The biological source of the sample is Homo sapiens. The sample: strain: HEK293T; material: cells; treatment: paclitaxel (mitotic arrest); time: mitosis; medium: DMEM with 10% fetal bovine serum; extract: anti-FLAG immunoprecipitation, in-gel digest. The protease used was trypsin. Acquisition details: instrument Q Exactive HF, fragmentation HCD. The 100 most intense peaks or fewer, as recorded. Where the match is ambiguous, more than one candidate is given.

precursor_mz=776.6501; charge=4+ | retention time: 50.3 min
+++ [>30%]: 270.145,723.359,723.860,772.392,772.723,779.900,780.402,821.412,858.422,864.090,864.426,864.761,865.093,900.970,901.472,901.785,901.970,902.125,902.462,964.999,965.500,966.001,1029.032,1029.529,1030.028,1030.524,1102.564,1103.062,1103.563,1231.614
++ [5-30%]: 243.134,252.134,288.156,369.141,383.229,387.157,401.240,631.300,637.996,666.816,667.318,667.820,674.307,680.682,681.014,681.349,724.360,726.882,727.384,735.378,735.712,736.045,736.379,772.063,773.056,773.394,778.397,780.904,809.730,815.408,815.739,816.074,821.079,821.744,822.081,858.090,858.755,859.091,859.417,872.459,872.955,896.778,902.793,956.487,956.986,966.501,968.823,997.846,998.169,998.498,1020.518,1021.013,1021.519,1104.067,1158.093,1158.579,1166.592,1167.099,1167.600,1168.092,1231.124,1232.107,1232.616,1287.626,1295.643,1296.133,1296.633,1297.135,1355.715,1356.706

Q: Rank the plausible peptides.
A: ISSLLEEQFQQGK(+57.02)LLAC(+57.02)IASRPGQC(+57.02)GR
Chance of being right: 90%

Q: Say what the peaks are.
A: [(243.134, "internal LE"), (270.145, "b3-H2O"), (288.156, "b3"), (383.229, "b4-H2O"), (401.240, "b4"), (631.300, "y11++"), (666.816, "y12++"), (667.318, "y12++ isotope"), (667.820, "y12++ 2nd isotope"), (674.307, "y6"), (723.359, "y13++"), (723.860, "y13++ isotope"), (724.360, "y13++ 2nd isotope"), (735.378, "y19+++"), (735.712, "y19+++ isotope"), (736.045, "y19+++ 2nd isotope"), (736.379, "y19+++ 3rd isotope"), (772.392, "parent-NH3++++"), (779.900, "y14++"), (780.402, "y14++ isotope"), (780.904, "y14++ 2nd isotope"), (821.079, "y21+++"), (821.412, "y21+++ isotope"), (821.744, "y21+++ 2nd isotope"), (822.081, "y21+++ 3rd isotope"), (864.090, "y22+++"), (864.426, "y22+++ isotope"), (864.761, "y22+++ 2nd isotope"), (865.093, "y22+++ 3rd isotope"), (872.459, "y15++"), (872.955, "y15++ isotope"), (900.970, "y16++"), (901.472, "y16++ isotope"), (901.785, "y23+++"), (901.970, "y16++ 2nd isotope"), (902.125, "y23+++ isotope"), (902.462, "y23+++ 2nd isotope"), (902.793, "y23+++ 3rd isotope"), (956.487, "y17-NH3++"), (956.986, "y17-NH3++ isotope"), (964.999, "y17++"), (965.500, "y17++ isotope"), (966.001, "y17++ 2nd isotope"), (966.501, "y17++ 3rd isotope"), (1020.518, "y18-NH3++"), (1021.013, "y18-NH3++ isotope"), (1021.519, "y18-NH3++ 2nd isotope"), (1029.032, "y18++"), (1029.529, "y18++ isotope"), (1030.028, "y18++ 2nd isotope"), (1030.524, "y18++ 3rd isotope"), (1102.564, "y19++"), (1103.062, "y19++ isotope"), (1103.563, "y19++ 2nd isotope"), (1104.067, "y19++ 3rd isotope"), (1158.093, "y20-NH3++"), (1158.579, "b10-NH3"), (1166.592, "y20++"), (1167.099, "y20++ isotope"), (1167.600, "y20++ 2nd isotope"), (1168.092, "y20++ 3rd isotope"), (1231.124, "y21++"), (1295.643, "y22++"), (1356.706, "b24++")]